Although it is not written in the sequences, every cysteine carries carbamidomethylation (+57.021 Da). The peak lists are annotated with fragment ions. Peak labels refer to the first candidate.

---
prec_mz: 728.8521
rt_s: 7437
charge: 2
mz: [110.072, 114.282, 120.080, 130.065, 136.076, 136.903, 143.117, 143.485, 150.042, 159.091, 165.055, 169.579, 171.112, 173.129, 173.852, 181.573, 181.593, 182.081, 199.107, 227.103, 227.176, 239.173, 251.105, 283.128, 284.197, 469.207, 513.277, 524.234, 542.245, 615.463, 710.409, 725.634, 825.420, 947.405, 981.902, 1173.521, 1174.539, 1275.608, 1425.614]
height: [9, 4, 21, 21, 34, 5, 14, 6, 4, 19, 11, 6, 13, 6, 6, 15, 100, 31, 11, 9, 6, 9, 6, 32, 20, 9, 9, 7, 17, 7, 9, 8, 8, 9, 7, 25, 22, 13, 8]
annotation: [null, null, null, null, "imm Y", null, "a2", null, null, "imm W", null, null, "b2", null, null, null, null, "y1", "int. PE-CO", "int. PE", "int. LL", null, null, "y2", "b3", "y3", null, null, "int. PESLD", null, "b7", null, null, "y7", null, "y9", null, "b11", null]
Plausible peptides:
1. GLLPESLDYWTY (confident)
Elemental formula: C70H97N13O21
Theoretical neutral mass: 1455.6922 Da
Precursor mass error: -1.7 ppm
Intensity explained: 47%
Backbone bonds with an ion: 7 of 11
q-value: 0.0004
Organism: Homo sapiens
Measured neutral mass: 1455.690 Da

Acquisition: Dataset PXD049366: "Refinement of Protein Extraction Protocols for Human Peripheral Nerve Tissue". The origin of the sample is Homo sapiens. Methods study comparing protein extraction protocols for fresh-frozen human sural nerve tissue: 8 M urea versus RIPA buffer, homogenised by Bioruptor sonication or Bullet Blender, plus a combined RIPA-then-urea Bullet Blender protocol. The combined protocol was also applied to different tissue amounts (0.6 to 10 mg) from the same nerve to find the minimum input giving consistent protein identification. For digestion, trypsin was used. The peptide ions were fragmented by HCD; the mass spectrometer was Orbitrap Eclipse.